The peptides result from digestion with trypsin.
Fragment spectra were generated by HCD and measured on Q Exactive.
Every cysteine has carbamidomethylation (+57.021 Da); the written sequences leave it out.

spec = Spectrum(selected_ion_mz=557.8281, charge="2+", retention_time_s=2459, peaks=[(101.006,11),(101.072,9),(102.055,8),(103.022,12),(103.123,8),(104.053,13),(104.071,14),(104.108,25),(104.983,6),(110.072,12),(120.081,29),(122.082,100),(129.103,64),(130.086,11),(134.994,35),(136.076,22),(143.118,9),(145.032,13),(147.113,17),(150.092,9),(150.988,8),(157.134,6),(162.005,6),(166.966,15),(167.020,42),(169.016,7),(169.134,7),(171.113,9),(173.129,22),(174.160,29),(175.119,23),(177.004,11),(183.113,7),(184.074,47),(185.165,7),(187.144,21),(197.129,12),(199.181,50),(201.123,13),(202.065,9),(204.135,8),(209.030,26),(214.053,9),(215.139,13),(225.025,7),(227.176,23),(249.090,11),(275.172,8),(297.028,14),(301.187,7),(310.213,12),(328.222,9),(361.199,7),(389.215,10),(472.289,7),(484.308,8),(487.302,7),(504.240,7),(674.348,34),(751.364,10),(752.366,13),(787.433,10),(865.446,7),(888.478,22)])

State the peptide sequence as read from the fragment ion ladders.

Precursor m/z = 557.8281, charge = 2+, neutral mass = 1113.642 Da.

y series read C-terminus first; origin at water plus a proton (19.018):
y1 147.113: +128.095 = K
y2 204.135: +57.022 = G
y3 275.172: +71.037 = A
y4 389.215: +114.043 = N
y5 504.240: +115.025 = D
y7 674.348: +170.108 = maybe A + V, or G + L/I; order not shown
y8 787.433: +113.085 = L/I
y9 888.478: +101.045 = T
End of the y ladder to MH+: 226.17 = possibly L/I + L/I

The b series is read from the N-terminus and starts from a proton (1.007):
b2 227.176: +226.169 = possibly L/I + L/I
b3 328.222: +101.046 = T

Combined: <gap 226.169>TL<gap 170.108>DNAGK. These steps give only the mass of each gap. Mass does not tell L from I, so L stands for either.

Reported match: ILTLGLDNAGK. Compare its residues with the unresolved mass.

226.169: IL, 226.168 by calculation
170.108: GL, 170.106 by calculation
The peptide's calculated mass is 1113.639 Da.

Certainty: firm, 99%
Assignments:
y1-H2O: 129.103
y1-NH3: 130.086
y1: 147.113
a2: 199.181
y2: 204.135
b2: 227.176
y3: 275.172
b3-H2O: 310.213
b3: 328.222
y4: 389.215
y5: 504.240
y7: 674.348
y8: 787.433
y9: 888.478